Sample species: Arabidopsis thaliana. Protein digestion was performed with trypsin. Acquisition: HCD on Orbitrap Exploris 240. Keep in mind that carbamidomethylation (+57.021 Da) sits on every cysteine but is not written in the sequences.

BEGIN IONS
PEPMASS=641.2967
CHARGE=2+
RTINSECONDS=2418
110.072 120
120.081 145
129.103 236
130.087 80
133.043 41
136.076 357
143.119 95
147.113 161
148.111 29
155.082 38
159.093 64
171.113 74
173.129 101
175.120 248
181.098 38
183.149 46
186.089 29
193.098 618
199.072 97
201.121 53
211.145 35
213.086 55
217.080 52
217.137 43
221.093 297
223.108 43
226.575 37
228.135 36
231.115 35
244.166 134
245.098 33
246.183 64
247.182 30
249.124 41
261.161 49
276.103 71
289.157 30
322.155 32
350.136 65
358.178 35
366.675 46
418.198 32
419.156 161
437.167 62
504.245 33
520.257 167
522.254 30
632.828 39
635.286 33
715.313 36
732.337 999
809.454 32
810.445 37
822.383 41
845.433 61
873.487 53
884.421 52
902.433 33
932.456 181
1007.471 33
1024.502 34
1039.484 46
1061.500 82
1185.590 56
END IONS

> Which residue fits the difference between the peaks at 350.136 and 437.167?
The distance between the peaks is 87.031, which fits the residue mass of serine (S), 87.032.

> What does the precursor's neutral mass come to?
A neutral mass of 1280.579 Da follows from (m/z − 1.00728) × 2.

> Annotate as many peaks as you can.
175.120 (y1 +R); 520.257 (y4 +MVD); 635.286 (y5 +D); 732.337 (y6 +P); 366.675 (y6^2); 932.456 (y8 +SI); 1061.500 (y9 +E); 221.093 (b2 +GY); 350.136 (b3 +E); 437.167 (b4 +S); 715.313 (y6-NH3); 419.156 (b4-H2O); 193.098 (a2); 183.149 (int(IP-CO)); 211.145 (int(IP)); 213.086 (int(PD)); 231.115 (int(MV)); 136.076 (imm(Y))

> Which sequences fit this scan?
GYESIPDMVDR (high)

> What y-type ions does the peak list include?
y1, y4, y5, y6, y8 and y9.